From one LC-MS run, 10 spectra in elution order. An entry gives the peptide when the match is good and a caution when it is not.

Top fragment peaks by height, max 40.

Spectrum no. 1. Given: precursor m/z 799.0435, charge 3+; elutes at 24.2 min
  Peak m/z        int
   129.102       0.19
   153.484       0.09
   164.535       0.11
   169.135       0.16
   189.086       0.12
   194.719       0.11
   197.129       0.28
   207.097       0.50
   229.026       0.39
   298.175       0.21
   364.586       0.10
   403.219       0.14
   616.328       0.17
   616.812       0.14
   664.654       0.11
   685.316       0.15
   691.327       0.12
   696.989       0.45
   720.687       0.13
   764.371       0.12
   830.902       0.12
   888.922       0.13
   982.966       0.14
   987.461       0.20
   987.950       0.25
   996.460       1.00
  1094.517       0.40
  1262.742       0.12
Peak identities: y2 (207.097); y4 (403.219); b6 (616.328); b15++ (830.902); b18++ (996.460); b20++ (1094.517); y2-H2O (189.086); b18-H2O++ (987.461); b18-NH3++ (987.950); PV-CO internal (169.135); PV internal (197.129); PVT internal (298.175)
First choice: KGSTIETEQKEDKGEDSEPVTS isolated at M+1 [toss-up]

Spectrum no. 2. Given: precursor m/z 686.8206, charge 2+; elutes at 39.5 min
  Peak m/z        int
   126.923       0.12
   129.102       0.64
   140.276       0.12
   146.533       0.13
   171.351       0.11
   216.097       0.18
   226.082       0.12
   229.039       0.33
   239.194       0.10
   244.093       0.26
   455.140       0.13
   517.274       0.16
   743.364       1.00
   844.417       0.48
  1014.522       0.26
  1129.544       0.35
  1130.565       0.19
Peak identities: y4 (517.274); y6 (743.364); y7 (844.417); y9 (1014.522); y10 (1129.544); b2 (244.093); b2-H2O (226.082); a2 (216.097)
First choice: NEDGLTPEQRVD [very likely]
Modified residues: none
Matched intensity: 60%
Protein: Visinin-like protein 1 (VSNL1, P62760)

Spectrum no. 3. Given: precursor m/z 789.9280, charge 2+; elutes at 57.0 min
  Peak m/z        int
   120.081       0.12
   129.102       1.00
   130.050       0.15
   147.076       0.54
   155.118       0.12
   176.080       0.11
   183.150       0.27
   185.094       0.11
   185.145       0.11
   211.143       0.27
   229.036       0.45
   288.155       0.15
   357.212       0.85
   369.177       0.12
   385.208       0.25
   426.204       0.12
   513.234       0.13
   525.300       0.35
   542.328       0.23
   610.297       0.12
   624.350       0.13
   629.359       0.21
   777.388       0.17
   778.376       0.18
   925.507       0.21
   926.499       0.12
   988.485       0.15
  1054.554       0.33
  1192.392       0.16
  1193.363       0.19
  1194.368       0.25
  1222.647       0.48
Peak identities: y1 (147.076); y3 (357.212); y5 (525.300); b5 (542.328); b6 (629.359); b9 (925.507); b10 (1054.554); b12 (1222.647); y1-NH3 (130.050); PL-CO internal (183.150); SP internal (185.094); PL internal (211.143)
First choice: KNSLVSPAQEPAPLQ [very likely]
Modified residues: none
Matched intensity: 49%
Protein: Calcium/calmodulin-dependent protein kinase type II subunit gamma (CAMK2G, Q13555)

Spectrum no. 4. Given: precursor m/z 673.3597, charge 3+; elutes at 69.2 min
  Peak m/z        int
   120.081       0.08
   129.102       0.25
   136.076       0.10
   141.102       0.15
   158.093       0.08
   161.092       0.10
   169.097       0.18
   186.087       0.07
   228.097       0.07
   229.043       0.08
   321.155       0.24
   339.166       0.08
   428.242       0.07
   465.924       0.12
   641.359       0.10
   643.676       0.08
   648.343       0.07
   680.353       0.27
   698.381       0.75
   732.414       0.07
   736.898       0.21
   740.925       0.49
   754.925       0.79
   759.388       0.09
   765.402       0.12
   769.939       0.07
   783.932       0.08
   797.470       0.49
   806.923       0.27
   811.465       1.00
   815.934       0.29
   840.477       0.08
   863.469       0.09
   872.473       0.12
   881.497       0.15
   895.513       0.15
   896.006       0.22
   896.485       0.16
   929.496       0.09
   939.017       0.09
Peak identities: y2 (161.092); b12++ (680.353); b13++ (736.898); b14++ (765.402); b15++ (815.934); b16++ (872.473); b17++ (929.496); y7-H2O (641.359); b15-H2O++ (806.923); b16-H2O++ (863.469)
First choice: KM(ox)N(deam)GRKQSLGELIGTLNAA [likely]

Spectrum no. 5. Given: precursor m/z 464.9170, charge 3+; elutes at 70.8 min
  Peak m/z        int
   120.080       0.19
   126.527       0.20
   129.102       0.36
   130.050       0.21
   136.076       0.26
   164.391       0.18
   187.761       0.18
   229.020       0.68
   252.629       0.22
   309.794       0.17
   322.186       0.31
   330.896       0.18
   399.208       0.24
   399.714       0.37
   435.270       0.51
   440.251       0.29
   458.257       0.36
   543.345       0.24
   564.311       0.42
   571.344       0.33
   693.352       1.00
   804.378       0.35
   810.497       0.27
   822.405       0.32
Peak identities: y2 (322.186); y3 (435.270); y4 (564.311); y5 (693.352); y6 (822.405); b4 (458.257); b5 (571.344); y6-H2O (804.378); b4-H2O (440.251); a5 (543.345); Imm-F (120.080)
First choice: KIESLEEEIRF [near certain]
Modified residues: none
Matched intensity: 55%
Protein: Glial fibrillary acidic protein (GFAP, P14136)

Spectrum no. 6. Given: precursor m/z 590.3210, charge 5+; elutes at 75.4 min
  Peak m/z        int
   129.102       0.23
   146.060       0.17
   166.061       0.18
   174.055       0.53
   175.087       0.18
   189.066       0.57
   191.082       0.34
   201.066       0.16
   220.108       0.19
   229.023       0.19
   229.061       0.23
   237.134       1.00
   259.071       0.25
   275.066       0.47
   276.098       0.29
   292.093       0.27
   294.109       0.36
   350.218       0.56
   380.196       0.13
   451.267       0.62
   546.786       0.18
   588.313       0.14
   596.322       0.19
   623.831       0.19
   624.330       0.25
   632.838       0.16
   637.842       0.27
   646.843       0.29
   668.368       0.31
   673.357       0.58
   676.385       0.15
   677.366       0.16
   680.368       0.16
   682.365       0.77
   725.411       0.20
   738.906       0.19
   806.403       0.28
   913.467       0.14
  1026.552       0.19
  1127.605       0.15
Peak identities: no ion series assigned
First choice: no reliable match

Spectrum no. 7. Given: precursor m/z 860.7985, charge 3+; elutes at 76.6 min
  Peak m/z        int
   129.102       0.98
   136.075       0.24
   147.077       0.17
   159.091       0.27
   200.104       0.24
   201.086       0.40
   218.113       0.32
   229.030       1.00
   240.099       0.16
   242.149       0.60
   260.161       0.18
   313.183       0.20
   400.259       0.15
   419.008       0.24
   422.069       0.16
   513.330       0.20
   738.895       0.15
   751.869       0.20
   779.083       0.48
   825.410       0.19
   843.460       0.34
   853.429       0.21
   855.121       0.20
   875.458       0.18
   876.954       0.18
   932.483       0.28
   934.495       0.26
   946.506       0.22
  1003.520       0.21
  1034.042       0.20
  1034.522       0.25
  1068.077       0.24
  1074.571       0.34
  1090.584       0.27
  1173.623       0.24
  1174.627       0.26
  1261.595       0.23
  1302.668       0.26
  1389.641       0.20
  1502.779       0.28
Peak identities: y2 (260.161); y13 (1502.779); y15++ (876.954); y18++ (1034.042); y19++ (1090.584); b4 (400.259); b5 (513.330); b19++ (1003.520); y2-H2O (242.149); y16-NH3++ (932.483); y21-H2O++ (1173.623); Imm-Y (136.075); Imm-W (159.091)
First choice: KSALLSVQYSSTSSDRPVVKWQL isolated at M+1 [very likely]
Modified residues: none
Matched intensity: 29%
Protein: Hepatic and glial cell adhesion molecule (HEPACAM, Q14CZ8)

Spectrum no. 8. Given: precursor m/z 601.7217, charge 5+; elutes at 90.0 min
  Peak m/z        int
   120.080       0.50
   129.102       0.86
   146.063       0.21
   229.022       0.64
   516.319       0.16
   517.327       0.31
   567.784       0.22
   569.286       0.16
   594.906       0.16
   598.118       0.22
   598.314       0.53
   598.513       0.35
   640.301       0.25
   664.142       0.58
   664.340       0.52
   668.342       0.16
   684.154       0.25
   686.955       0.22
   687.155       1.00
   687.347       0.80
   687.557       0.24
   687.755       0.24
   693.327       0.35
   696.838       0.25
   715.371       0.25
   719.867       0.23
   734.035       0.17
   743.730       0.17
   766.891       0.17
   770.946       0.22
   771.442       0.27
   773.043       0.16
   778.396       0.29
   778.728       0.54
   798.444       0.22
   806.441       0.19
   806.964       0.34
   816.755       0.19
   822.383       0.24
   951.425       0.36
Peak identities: y5 (693.327); y6 (822.383); y7 (951.425); y10++ (640.301); y11++ (696.838); y20+++ (778.396); b14++ (770.946); b15++ (806.441); precursor-NH3^5 (598.118); Imm-F (120.080); precursor-NH3^5 isotope (598.314); precursor-NH3^5 2nd isotope (598.513); b14++ isotope (771.442); y20+++ isotope (778.728)
First choice: KETKALSLARALEEALEAKEEFERQN isolated at M+1 [very likely]
Modified residues: none
Matched intensity: 35%
Protein: Myosin-10 (MYH10, P35580)

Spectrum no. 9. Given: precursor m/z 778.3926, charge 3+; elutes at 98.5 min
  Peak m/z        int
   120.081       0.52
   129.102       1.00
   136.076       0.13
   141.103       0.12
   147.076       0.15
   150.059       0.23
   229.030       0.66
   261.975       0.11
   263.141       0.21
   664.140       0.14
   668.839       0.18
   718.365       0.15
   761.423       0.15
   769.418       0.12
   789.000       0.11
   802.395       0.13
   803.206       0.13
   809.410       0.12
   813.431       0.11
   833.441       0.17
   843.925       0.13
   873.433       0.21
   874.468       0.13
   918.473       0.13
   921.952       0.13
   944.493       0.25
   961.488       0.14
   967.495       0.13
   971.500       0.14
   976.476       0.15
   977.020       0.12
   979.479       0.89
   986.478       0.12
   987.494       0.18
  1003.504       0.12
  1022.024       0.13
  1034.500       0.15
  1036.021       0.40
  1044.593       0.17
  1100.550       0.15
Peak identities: y1 (150.059); y2 (263.141); y8 (918.473); b7 (802.395); b8 (873.433); b10 (1100.550); b15++ (843.925); b18++ (979.479); b19++ (1036.021)
First choice: KSSEIEQAVQSLDRN(deam)GVDLLM [very likely]
Modified residues: deamidation on N15
Matched intensity: 29%
Protein: Actin-related protein 2/3 complex subunit 5-like protein (ARPC5L, Q9BPX5)

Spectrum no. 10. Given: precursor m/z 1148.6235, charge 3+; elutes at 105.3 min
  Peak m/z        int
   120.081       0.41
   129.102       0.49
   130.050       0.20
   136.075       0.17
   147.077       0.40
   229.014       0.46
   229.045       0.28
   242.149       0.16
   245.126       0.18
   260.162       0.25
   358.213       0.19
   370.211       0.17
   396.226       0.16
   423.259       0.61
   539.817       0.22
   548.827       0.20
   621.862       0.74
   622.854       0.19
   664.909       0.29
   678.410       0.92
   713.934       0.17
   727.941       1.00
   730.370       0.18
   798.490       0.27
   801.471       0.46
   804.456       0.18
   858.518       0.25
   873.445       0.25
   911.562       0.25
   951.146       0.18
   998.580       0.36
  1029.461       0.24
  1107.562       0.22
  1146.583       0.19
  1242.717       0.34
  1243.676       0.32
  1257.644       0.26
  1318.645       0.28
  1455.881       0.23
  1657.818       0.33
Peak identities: y1 (147.077); y2 (260.162); y15 (1657.818); b7 (798.490); b8 (911.562); b9 (998.580); b11 (1242.717); b11++ (621.862); b12++ (678.410); b13++ (727.941); b14++ (801.471); y1-NH3 (130.050); y2-H2O (242.149); y3-H2O (370.211); b10-NH3++ (539.817); PFI internal (358.213); Imm-F (120.081)
First choice: KIVRTAELSPFIVFIAPTDQGTQTEALQQLQ isolated at M+1 [very likely]
Modified residues: none
Matched intensity: 53%
Protein: 55 kDa erythrocyte membrane protein (MPP1, Q00013)

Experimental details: Origin (species): Homo sapiens. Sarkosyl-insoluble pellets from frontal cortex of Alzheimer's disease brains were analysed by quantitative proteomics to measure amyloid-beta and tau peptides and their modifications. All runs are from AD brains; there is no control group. The sample: material: frontal cortex; clinical group: Alzheimer's disease. The digestion used Lys-N. The instrument was Orbitrap Eclipse, and the fragmentation method was HCD.